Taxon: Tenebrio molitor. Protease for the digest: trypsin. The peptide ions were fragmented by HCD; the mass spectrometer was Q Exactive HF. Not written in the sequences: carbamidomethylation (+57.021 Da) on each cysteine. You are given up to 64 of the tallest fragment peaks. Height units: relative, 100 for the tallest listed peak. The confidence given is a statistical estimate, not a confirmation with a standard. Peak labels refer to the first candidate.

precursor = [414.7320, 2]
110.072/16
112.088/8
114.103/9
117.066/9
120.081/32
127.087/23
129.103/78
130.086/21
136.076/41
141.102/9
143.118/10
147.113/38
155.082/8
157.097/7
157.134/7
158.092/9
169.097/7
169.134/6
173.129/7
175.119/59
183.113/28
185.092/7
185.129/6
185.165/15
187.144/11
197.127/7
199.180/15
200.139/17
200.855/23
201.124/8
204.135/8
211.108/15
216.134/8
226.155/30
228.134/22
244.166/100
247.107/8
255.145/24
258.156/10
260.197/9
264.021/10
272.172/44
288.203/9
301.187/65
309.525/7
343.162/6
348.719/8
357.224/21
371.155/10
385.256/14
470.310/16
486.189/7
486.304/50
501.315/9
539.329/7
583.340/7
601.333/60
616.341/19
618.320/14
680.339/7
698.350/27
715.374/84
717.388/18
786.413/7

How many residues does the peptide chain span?
7 residues in total.

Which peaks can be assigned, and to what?
175.12 = y1 +R; 272.17 = y2 +P; 385.26 = y3 +L; 486.30 = y4 +T; 601.33 = y5 +D; 715.37 = y6 +N; 228.13 = b2 +IN; 343.16 = b3 +D; 158.09 = y1-NH3; 255.15 = y2-NH3; 698.35 = y6-NH3; 211.11 = b2-NH3; 200.14 = a2; 112.09 = imm R-NH3

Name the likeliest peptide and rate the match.
1. INDTLPR, confident, 99%

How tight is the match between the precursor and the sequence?
With a calculated m/z of 414.7323, the error comes to -0.8 ppm.

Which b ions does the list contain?
b2 and b3.